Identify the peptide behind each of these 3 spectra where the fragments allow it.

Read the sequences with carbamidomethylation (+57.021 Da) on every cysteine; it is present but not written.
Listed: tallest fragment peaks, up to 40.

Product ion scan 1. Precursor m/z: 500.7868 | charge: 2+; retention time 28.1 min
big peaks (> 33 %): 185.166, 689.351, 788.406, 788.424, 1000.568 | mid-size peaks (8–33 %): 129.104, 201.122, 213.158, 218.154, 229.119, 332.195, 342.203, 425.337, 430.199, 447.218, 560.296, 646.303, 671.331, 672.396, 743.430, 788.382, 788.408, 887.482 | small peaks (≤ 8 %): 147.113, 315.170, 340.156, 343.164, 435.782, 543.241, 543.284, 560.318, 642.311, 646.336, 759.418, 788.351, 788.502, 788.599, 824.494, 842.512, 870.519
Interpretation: LVVEIDNAK
Chance of being right: 99%
Not ruled out: none in contention
Mods: none | Order not fixed by the main ion series: N7-A8
Peak assignments:
- y1-H2O, 129.10
- y1, 147.11
- a2, 185.17
- y2-NH3, 201.12
- b2, 213.16
- y3-NH3, 315.17
- y3, 332.20
- internal VEI, 342.20
- y4-NH3, 430.20
- y4, 447.22
- y5-NH3, 543.28
- y5, 560.30
- y6-H2O, 671.33
- y6, 689.35
- y7, 788.41
- y8, 887.48
- prec, 1000.57

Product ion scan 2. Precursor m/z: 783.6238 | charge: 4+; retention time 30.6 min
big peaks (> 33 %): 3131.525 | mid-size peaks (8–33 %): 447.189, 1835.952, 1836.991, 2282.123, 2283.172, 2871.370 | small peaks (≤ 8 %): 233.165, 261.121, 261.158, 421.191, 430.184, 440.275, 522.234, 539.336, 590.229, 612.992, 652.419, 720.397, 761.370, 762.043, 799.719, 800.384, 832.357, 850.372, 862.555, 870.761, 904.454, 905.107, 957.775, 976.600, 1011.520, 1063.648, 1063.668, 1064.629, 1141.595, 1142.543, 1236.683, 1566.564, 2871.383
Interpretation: FLCTGGVDPYADPNTCKGDSGGPLIVHKR
Chance of being right: 90%
Not ruled out: none in contention
Mods: only the fixed ones | Order not fixed by the main ion series: F1-L2, G5-V7, P9-Y10, A11-D12, P13-D19, P23-L24, H27-R29
Peak assignments:
- a2, 233.17
- b2, 261.16
- b3, 421.19
- y3, 440.28
- internal DPYA, 447.19
- b4, 522.23
- y4, 539.34
- y5, 652.42
- y21+++, 761.37
- y22+++, 799.72
- b8-H2O, 832.36
- b8, 850.37
- y7, 862.56
- y25+++, 870.76
- y26+++, 904.45
- y27+++, 957.78
- y9, 976.60
- y19++, 1011.52
- y10, 1063.65
- y17, 1835.95
- y21, 2282.12
- y27, 2871.37

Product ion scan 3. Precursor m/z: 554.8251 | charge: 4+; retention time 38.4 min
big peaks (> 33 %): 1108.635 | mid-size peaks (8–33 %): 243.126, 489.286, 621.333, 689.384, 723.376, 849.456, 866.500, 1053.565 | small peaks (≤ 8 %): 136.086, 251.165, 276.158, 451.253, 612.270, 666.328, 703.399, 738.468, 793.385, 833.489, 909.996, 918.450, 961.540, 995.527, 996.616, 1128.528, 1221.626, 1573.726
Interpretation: unassigned

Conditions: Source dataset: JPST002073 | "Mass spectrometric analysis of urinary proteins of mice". Species: Mus musculus. The study identifies urinary proteins that rise when proximal tubular endocytic uptake via megalin is lost. Urine from conditional megalin knockout mice was compared with control mice, and urine from cilastatin-treated C57BL/6J mice with vehicle-treated mice, with four mice per group and two injections per sample. The protein sample was treated with trypsin for digestion. MS used: TripleTOF 5600.